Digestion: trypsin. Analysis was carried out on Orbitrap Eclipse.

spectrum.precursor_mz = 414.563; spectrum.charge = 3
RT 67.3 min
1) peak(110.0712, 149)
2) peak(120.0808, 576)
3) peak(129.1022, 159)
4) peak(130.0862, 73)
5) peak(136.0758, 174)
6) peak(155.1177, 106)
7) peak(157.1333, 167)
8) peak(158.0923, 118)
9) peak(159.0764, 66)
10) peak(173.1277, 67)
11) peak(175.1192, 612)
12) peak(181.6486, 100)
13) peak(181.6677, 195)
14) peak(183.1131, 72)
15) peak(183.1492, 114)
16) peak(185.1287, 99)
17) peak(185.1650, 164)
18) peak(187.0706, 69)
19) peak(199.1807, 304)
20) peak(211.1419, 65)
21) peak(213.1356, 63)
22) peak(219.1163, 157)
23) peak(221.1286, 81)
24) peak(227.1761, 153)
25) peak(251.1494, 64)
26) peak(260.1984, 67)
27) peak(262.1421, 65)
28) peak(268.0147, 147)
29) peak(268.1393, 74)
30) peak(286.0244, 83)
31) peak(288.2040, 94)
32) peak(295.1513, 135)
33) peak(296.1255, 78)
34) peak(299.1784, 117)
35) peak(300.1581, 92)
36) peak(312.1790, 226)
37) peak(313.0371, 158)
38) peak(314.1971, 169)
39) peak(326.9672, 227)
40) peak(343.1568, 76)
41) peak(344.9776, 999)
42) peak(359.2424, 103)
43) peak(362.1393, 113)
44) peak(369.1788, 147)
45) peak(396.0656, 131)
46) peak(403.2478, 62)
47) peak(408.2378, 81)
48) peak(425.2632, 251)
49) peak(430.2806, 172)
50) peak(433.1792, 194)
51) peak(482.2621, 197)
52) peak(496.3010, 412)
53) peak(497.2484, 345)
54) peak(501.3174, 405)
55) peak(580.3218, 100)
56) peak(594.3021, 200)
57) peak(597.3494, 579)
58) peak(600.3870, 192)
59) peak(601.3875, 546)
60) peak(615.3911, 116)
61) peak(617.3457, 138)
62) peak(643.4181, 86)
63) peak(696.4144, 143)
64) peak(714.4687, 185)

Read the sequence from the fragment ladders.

The precursor's neutral mass is 1240.667 Da, given m/z 414.563 and charge 3+.

Series: y; read from: C-terminus; start: water plus a proton (19.018):
y1 175.1192: +156.1014 = R
y2 312.1790: +137.0598 = H
y3 425.2632: +113.0842 = L/I
y4 496.3010: +71.0378 = A
y5 597.3494: +101.0484 = T
y6 696.4144: +99.0650 = V
Subtract the last y ion from the whole peptide (MH+): 545.26 = a gap of unknown composition

Beginning at a proton (1.007), read the b ions from the N-terminus:
b(n) 362.1393: +361.1320 = a gap of unknown composition
b(n) 433.1792: +71.0399 = A

Across the two ladders, b 433.1792 to the complement of y 696.4144: 113.09 = L/I

These steps get as far as [gap 361.1320]ALVTALHR, leaving the gaps open. Each L may be isoleucine.

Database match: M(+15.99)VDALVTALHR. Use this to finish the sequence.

Gap 361.1320 -> M(+15.99)VD (361.131)
Its calculated mass is 1240.660 Da, and the precursor gives 1240.667.

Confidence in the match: fairly confident
Peak annotations: y1 175.1192; y2 312.1790; y3 425.2632; y3++ 213.1356; y4 496.3010; y5 597.3494; y5++ 299.1784; y6 696.4144; b3 362.1393; b4 433.1792; y1-NH3 158.0923; y2-NH3 295.1513; y3-NH3 408.2378; y5-NH3 580.3218; b2-CH4SO 183.1131; b4-CH4SO 369.1788; b5-CH4SO 482.2621; a2 219.1163; internal DAL 300.1581; imm H 110.0712